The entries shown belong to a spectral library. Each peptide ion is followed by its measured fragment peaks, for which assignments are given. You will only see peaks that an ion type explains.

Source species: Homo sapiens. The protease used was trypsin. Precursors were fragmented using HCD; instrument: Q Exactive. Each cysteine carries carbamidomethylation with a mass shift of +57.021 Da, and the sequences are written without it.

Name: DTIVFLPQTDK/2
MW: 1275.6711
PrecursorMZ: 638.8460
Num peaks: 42
101.070 4 Imm-Q
120.081 36 Imm-F
129.102 9 y1-H2O
130.086 3 y1-NH3
147.113 7 y1
183.149 4 internal LP-CO
185.165 13 internal IV-CO
187.143 4 internal TI-CO
189.087 17 a2
197.127 2 internal TI-H2O
198.124 4 internal PQ-CO
199.071 17 b2-H2O
211.144 3 internal LP
213.159 7 internal IV
215.139 11 internal TI
217.081 26 b2
219.149 6 internal VF-CO
226.118 25 internal PQ
233.165 4 internal FL-CO
244.128 3 y2-H2O
247.144 9 internal VF
261.159 3 internal FL
262.140 3 y2
302.170 3 a3
309.156 3 internal PQT-H2O
312.155 52 b3-H2O
327.165 14 internal PQT
330.165 23 b3
345.175 3 y3-H2O
360.228 4 internal IVF
363.187 28 y3
429.235 6 b4
442.193 20 internal PQTD
473.237 3 y4-H2O
474.218 6 y4-NH3
491.245 4 y4
570.289 12 y5-H2O
588.299 100 y5
683.375 4 y6-H2O
701.386 16 y6
848.452 19 y7
947.518 11 y8
Certainty: 99%